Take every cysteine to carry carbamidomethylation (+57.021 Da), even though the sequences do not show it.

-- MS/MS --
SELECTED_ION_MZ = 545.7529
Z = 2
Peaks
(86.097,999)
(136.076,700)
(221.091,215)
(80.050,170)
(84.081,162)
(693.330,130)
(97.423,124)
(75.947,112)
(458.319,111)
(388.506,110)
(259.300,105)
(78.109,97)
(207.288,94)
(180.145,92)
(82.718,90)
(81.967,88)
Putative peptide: YGLTGM(+15.99)YNR (60%)
Observed mass: 1089.491 Da
Explained peaks: 221.091: b2, 693.330: y6-CH4SO, 86.097: Imm-L/I, 136.076: Imm-Y

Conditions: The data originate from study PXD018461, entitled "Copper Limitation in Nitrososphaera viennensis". The sample comes from Nitrososphaera viennensis EN76. Sample details: strain: EN76; material: cells; treatment: copper limitation (TETA chelator); time: 13 days; extract: TRIzol protein extract. Proteins were digested with trypsin. Analysis was carried out on Q Exactive Plus. Fragment peaks have been charge-reduced to 1+ wherever their charge could be determined.